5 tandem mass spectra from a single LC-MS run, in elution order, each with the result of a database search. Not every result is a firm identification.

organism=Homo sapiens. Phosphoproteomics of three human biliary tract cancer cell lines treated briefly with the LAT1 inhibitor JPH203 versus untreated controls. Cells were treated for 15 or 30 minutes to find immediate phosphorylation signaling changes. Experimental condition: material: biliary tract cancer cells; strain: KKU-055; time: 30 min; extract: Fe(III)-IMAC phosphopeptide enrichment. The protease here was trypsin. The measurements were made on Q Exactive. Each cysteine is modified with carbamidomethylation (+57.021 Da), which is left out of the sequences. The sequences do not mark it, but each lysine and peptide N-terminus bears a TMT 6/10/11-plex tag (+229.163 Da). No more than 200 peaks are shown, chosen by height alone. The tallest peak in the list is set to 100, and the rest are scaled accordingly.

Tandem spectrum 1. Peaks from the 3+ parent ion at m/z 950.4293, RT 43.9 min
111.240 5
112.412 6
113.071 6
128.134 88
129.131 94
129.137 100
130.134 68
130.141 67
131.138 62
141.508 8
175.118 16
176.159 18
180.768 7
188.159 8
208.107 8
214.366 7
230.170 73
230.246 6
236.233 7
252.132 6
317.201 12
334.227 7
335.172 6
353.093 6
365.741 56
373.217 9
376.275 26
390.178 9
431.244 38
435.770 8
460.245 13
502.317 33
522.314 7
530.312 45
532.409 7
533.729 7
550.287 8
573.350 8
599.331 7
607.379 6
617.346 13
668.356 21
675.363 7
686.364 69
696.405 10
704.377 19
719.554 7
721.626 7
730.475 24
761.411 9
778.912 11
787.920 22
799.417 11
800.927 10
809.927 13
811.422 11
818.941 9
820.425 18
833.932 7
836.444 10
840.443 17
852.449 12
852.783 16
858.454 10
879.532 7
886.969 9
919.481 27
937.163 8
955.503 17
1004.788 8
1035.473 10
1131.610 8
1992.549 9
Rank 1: SNVSS[Phospho]PAT[Phospho]PTASSSSS[Phospho]TTPTRK
Probability: 40%
Could also be: SNVSSPAT[Phospho]PT[Phospho]ASSSSSTT[Phospho]PTRK (prob. 20%); SNVSSPAT[Phospho]PT[Phospho]ASSSSS[Phospho]TTPTRK (prob. 10%); SNVSSPAT[Phospho]PT[Phospho]ASSSSST[Phospho]TPTRK (prob. 5%)
Precursor neutral mass: 2848.266 Da
Peak labels for the leading candidate:
- 128.13: reporter ion
- 129.13: reporter ion
- 129.14: reporter ion
- 130.13: reporter ion
- 130.14: reporter ion
- 131.14: reporter ion
- 230.17: tag ion
- 317.20: b1
- 365.74: y4^2
- 376.28: y1
- 431.24: b2
- 502.32: a3
- 530.31: b3
- 550.29: y7^2
- 599.33: b4-18
- 617.35: b4
- 675.36: y11-98^2
- 686.36: b5-98
- 730.48: y4
- 761.41: y13-98^2
- 809.93: y14-98^2
- 1035.47: b8-98

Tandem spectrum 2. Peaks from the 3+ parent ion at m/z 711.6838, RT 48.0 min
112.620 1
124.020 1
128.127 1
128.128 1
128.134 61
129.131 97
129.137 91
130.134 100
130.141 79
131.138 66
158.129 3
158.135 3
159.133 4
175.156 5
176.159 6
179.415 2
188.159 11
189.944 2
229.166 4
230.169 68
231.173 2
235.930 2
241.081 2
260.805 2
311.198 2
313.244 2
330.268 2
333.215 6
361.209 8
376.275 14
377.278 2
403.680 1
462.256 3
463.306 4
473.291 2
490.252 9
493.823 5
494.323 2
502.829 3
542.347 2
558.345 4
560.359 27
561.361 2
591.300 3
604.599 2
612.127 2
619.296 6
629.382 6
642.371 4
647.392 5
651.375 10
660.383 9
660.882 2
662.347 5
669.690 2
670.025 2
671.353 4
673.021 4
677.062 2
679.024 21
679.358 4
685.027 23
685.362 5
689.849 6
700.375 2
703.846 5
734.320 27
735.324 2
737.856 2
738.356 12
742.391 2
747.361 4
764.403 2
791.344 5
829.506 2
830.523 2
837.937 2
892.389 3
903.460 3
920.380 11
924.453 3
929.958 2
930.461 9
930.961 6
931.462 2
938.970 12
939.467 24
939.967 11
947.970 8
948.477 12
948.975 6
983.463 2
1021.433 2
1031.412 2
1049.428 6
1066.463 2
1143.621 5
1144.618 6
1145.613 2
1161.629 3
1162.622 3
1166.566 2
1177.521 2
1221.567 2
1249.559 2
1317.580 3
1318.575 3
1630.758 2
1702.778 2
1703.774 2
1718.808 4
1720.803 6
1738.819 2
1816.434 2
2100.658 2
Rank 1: MEEDGEEKS[Phospho]PSK
Probability: 99%
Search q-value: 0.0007
Taxon: Homo sapiens
Precursor neutral mass: 2132.030 Da
Peak labels:
- 128.13: reporter ion
- 128.13: reporter ion
- 128.13: reporter ion
- 129.13: reporter ion
- 129.14: reporter ion
- 130.13: reporter ion
- 130.14: reporter ion
- 131.14: reporter ion
- 230.17: tag ion
- 231.17: tag ion isotope
- 333.22: a1
- 361.21: b1
- 376.28: y1
- 377.28: y1 isotope
- 462.26: a2
- 463.31: y2
- 490.25: b2
- 493.82: y5-98^2
- 494.32: y5-98^2 isotope
- 542.35: y3-18
- 558.35: y6-98^2
- 560.36: y3
- 561.36: y3 isotope
- 591.30: a3
- 619.30: b3
- 629.38: y4-98
- 651.38: y8-98^2
- 679.02: precursor-98^3
- 679.36: precursor-98^3 isotope
- 703.85: b8^2
- 734.32: b4
- 735.32: b4 isotope
- 738.36: b9-98^2
- 791.34: b5
- 837.94: y11-98^2
- 892.39: a6
- 920.38: b6
- 1021.43: a7
- 1031.41: b7-18
- 1049.43: b7

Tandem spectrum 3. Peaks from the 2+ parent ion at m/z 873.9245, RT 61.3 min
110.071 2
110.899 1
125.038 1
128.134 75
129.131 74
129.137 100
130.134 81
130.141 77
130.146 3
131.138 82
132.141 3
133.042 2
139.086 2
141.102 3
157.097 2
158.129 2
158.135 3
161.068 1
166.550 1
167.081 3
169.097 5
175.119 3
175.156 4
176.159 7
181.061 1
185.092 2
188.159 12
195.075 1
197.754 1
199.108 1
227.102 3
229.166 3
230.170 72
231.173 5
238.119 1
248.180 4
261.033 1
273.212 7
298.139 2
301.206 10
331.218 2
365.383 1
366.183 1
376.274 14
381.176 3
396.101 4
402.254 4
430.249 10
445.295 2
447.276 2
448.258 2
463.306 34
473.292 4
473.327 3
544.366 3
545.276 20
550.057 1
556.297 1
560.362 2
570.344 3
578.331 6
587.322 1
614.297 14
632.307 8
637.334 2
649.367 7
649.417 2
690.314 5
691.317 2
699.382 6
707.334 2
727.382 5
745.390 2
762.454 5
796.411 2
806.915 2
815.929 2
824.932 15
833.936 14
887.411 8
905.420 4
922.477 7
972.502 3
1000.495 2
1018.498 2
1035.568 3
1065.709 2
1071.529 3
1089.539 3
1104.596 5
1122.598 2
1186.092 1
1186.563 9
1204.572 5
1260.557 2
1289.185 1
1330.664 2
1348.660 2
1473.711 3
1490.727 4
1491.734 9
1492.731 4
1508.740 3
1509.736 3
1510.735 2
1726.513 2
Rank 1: AEDS[Phospho]ICLADSK
Probability: 99%
Taxon: Homo sapiens
Precursor neutral mass: 1745.834 Da
Peak labels:
- 128.13: reporter ion
- 129.13: reporter ion
- 129.14: reporter ion
- 130.13: reporter ion
- 130.14: reporter ion
- 130.15: reporter ion
- 131.14: reporter ion
- 132.14: reporter ion isotope
- 133.04: C(cam) immonium
- 230.17: tag ion
- 231.17: tag ion isotope
- 273.21: a1
- 301.21: b1
- 376.27: y1
- 402.25: a2
- 430.25: b2
- 445.30: y2-18
- 463.31: y2
- 545.28: b3
- 578.33: y3
- 614.30: b4-98
- 649.37: y4
- 727.38: b5-98
- 762.45: y5
- 824.93: precursor-98^2
- 887.41: b6-98
- 922.48: y6
- 1000.50: b7-98
- 1035.57: y7
- 1071.53: b8-98
- 1104.60: y8-98
- 1186.56: b9-98
- 1348.66: y10-98

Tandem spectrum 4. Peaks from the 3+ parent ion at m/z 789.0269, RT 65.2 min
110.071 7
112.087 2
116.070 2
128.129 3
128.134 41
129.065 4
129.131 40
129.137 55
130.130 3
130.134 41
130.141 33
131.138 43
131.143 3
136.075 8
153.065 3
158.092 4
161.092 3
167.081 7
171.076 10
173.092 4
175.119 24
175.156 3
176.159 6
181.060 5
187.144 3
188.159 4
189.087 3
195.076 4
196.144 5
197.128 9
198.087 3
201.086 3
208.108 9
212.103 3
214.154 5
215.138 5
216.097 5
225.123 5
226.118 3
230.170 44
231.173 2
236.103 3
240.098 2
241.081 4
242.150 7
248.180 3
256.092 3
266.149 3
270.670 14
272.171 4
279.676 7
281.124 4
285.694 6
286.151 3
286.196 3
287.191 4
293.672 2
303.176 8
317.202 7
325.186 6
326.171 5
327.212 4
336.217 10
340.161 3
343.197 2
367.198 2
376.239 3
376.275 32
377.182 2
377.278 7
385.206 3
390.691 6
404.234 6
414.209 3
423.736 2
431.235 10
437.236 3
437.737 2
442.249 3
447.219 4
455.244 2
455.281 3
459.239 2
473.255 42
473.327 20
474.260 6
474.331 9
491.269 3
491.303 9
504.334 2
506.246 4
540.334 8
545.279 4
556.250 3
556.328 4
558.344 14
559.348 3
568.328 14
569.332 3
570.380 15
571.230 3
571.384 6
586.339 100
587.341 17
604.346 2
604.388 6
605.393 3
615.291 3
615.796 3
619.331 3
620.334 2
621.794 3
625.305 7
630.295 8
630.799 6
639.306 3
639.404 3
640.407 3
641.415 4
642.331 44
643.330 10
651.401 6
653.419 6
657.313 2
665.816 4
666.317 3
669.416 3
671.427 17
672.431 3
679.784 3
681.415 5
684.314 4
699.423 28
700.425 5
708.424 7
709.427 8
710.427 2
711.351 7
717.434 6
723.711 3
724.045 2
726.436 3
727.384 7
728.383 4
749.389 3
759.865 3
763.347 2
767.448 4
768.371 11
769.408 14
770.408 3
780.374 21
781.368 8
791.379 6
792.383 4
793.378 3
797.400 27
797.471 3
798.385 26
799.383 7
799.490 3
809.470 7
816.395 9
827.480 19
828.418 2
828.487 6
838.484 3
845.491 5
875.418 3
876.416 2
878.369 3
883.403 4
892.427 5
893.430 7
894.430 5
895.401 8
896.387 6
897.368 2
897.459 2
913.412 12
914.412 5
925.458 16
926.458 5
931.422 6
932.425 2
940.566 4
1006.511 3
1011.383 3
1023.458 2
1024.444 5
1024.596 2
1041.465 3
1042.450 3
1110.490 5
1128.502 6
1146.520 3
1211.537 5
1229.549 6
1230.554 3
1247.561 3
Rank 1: SSS[Phospho]LIQLT[Phospho]SQN[Deamidated]SSPNQQR
Probability: 85%
Taxon: Homo sapiens
Precursor neutral mass: 2364.059 Da
Peak labels:
- 112.09: R-17 immonium
- 128.13: reporter ion
- 128.13: reporter ion
- 129.13: reporter ion
- 129.14: reporter ion
- 130.13: reporter ion
- 130.13: reporter ion
- 130.14: reporter ion
- 131.14: reporter ion
- 131.14: reporter ion
- 158.09: y1-17
- 175.12: y1
- 198.09: internal SQ-18
- 212.10: internal PN
- 214.15: internal IQ-28
- 216.10: internal SQ
- 230.17: tag ion
- 231.17: tag ion isotope
- 242.15: internal IQ
- 286.15: y2-17
- 303.18: y2
- 317.20: b1
- 340.16: internal PNQ
- 376.24: a2
- 404.23: b2
- 414.21: y3-17
- 431.24: y3
- 473.26: b3-98
- 474.26: b3-98 isotope
- 545.28: y4
- 571.23: b3
- 586.34: b4-98
- 587.34: b4-98 isotope
- 625.31: y5-17
- 642.33: y5
- 643.33: y5 isotope
- 684.31: b4
- 699.42: b5-98
- 700.43: b5-98 isotope
- 711.35: y6-18
- 769.41: a5
- 770.41: a5 isotope
- 797.40: b5
- 798.39: y7-18
- 799.38: y7-18 isotope
- 816.40: y7
- 827.48: b6-98
- 828.49: b6-98 isotope
- 897.46: a6
- 913.41: y8-18
- 914.41: y8-18 isotope
- 925.46: b6
- 926.46: b6 isotope
- 931.42: y8
- 932.43: y8 isotope
- 940.57: b7-98
- 1041.47: y9-18
- 1042.45: y9-17
- 1128.50: y10-18
- 1146.52: y10
- 1229.55: y11-98
- 1230.55: y11-98 isotope

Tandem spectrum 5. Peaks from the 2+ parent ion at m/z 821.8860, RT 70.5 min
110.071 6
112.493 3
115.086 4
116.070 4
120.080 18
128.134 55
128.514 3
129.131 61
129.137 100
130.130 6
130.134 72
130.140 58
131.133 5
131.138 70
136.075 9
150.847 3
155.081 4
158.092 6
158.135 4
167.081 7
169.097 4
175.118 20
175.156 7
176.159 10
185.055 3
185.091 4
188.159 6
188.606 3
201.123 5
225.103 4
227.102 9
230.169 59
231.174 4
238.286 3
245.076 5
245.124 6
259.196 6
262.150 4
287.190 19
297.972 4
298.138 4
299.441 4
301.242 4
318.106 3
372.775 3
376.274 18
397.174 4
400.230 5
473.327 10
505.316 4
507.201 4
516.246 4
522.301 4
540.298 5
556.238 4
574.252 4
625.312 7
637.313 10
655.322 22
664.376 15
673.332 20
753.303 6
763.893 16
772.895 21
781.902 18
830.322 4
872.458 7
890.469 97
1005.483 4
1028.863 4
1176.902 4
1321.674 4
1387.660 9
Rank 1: GPSS[Phospho]DPEAAFLSR
Probability: 75%
Could also be: GPS[Phospho]SDPEAAFLSR (prob. 20%)
Taxon: Homo sapiens
Precursor neutral mass: 1641.757 Da
Peak labels for the leading candidate:
- 120.08: F immonium
- 128.13: reporter ion
- 129.13: reporter ion
- 129.14: reporter ion
- 130.13: reporter ion
- 130.13: reporter ion
- 130.14: reporter ion
- 131.13: reporter ion
- 131.14: reporter ion
- 158.09: y1-17
- 167.08: internal PS-18
- 175.12: y1
- 185.09: internal PS
- 201.12: internal LS
- 227.10: internal PE
- 230.17: tag ion
- 231.17: tag ion isotope
- 245.12: y2-17
- 259.20: a1
- 262.15: y2
- 287.19: b1
- 298.14: internal PEA
- 516.25: internal PEAAF
- 522.30: y4
- 540.30: b4-98
- 655.32: b5-98
- 664.38: y6
- 753.30: b5
- 772.90: precursor-98^2
- 872.46: y8-18
- 890.47: y8